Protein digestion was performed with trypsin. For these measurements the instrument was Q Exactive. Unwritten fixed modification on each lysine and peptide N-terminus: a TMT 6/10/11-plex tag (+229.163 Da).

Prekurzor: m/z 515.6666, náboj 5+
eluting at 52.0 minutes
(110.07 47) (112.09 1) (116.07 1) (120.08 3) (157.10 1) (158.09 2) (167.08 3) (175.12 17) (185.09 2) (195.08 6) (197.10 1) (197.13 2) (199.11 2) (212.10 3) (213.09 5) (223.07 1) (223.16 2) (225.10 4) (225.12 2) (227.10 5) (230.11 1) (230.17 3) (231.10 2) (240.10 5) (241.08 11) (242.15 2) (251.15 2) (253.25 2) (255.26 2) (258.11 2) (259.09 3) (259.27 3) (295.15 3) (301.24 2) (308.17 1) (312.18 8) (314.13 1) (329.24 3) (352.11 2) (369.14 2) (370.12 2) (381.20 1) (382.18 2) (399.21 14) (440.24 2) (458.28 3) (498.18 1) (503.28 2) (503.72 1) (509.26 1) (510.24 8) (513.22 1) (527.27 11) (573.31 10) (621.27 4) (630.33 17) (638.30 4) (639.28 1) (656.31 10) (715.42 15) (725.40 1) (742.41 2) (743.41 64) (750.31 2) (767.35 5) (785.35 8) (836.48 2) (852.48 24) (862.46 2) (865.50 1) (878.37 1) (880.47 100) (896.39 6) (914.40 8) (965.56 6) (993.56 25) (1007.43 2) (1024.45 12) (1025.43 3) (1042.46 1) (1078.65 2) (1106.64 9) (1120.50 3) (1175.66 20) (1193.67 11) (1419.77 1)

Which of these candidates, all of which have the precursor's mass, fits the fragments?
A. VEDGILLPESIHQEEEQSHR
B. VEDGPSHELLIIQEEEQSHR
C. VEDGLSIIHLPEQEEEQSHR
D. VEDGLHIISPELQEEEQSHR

D: VEDGLHIISPELQEEEQSHR. Totals of matched b and y ions: 13 for A, 13 for B, 14 for C and 18 for D.

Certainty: firm
Annotated peaks: immonium H at 110.07, immonium R-NH3 at 112.09, y1-NH3+ at 158.09, int SP-H2O at 167.08, y1+ at 175.12, int SP at 185.09, int PE-CO at 199.11, int LH-CO at 223.16, int SH at 225.10, int PE at 227.10, int QE-CO at 230.11, whole tag at 230.17, int EE-CO at 231.10, int QE-H2O at 240.10, int EE-H2O at 241.08, int LQ at 242.15, int LH at 251.15, int QE at 258.11, int EE at 259.09, y2-NH3+ at 295.15, a1+ at 301.24, int GLH at 308.17, y2+ at 312.18, int SPE at 314.13, b1+ at 329.24, y3-H2O+ at 381.20, y3-NH3+ at 382.18, y3+ at 399.21, b2+ at 458.28, y4-H2O+ at 509.26, y4-NH3+ at 510.24, y8-NH3++ at 513.22, y4+ at 527.27, b3+ at 573.31, b4+ at 630.33, y5-H2O+ at 638.30, y5-NH3+ at 639.28, y5+ at 656.31, a5+ at 715.42, b5-H2O+ at 725.40, b5+ at 743.41, y6-H2O+ at 767.35, y6+ at 785.35, a6+ at 852.48, b6-H2O+ at 862.46, b6+ at 880.47, y7-H2O+ at 896.39, y7+ at 914.40, a7+ at 965.56, b7+ at 993.56, y8-H2O+ at 1024.45, y8-NH3+ at 1025.43, y8+ at 1042.46, a8+ at 1078.65, b8+ at 1106.64, b9-H2O+ at 1175.66, b9+ at 1193.67, b11+ at 1419.77